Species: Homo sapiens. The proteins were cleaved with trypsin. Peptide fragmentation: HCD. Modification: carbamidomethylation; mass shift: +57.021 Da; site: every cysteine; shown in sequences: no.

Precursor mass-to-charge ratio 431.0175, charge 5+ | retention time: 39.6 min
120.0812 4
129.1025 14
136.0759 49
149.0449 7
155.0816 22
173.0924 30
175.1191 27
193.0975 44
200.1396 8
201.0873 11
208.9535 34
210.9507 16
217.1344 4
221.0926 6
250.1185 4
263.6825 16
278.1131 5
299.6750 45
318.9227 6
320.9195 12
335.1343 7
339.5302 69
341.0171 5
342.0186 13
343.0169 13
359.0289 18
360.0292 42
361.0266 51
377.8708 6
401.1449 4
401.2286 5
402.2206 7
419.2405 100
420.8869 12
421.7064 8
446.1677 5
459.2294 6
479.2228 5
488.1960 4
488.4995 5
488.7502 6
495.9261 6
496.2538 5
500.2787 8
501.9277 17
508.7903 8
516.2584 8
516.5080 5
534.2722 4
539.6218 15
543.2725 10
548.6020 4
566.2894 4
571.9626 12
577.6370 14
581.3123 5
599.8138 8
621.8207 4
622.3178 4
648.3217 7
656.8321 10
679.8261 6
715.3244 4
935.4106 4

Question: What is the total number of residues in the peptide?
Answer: 18 residues.

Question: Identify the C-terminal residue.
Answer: Arginine (R).

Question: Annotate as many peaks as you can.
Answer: 175.1191 -> y1; 419.2405 -> y3; 534.2722 -> y4; 508.7903 -> y8²⁺; 339.5302 -> y8³⁺; 377.8708 -> y9³⁺; 420.8869 -> y10³⁺; 459.2294 -> y11³⁺; 501.9277 -> y12³⁺; 539.6218 -> y13³⁺; 577.6370 -> y14³⁺; 201.0873 -> b2; 401.2286 -> y3-H2O; 516.2584 -> y4-H2O; 500.2787 -> y8-NH3²⁺; 621.8207 -> y10-H2O²⁺; 622.3178 -> y10-NH3²⁺; 679.8261 -> y11-NH3²⁺; 173.0924 -> a2; 193.0975 -> int(GY-CO); 221.0926 -> int(GY); 250.1185 -> int(YN-CO); 278.1131 -> int(YN); 335.1343 -> int(GYN); 488.1960 -> int(KDED); 120.0812 -> imm F; 136.0759 -> imm Y

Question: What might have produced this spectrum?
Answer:
  AEGYNLKDEDGRLRDPFR, probability 99%

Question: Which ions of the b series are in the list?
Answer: b2.

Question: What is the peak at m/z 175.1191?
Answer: m/z 175.1191 corresponds to y1, i.e. the last residue (R), charge 1+.